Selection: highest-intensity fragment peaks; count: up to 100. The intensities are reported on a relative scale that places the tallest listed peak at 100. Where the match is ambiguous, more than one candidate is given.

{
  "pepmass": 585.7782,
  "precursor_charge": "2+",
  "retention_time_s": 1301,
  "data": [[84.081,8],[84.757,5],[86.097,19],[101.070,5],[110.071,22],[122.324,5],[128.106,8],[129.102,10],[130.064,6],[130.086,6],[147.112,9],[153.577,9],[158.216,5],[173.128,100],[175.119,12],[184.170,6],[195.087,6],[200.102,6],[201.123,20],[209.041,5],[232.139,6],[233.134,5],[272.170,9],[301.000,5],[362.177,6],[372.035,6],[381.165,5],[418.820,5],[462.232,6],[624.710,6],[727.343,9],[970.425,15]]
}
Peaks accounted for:
84.081	immonium K-NH3
86.097	immonium L/I
101.070	immonium Q
110.071	immonium H
129.102	y(1)-H2O
130.086	y(1)-NH3
147.112	y(1)
173.128	a(2)
195.087	int(GH)
200.102	int(QA)
201.123	b(2)
381.165	int(GHW)
462.232	y(3)
727.343	y(6)
970.425	y(8)
Proposed sequence: SIDQAGHWEK [fairly high, 90%]
Modified residues: none
Molecular formula: C51H75N15O17
Precursor mass error: -4.0 ppm
Intensity explained: 69%
Backbone bonds with an ion: 4 of 9
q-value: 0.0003
Protein's organism: Nitrospira moscoviensis
Order taken from the database: S1-I2, D3-Q4, A5-H7, W8-E9

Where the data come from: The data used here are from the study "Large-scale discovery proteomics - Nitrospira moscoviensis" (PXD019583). The biological source of the sample is Nitrospira moscoviensis. Recorded for this sample: run type: fraction series; strain: M-1; genome: NZ_CP011801.1; material: cells; medium: NOB mineral salts medium with nitrite; setting: membrane bioreactor, steady state; extract: soluble protein fraction, high pH reversed-phase fractionated; fraction: high pH fraction 8. The sample was digested using trypsin. Instrument = Q Exactive.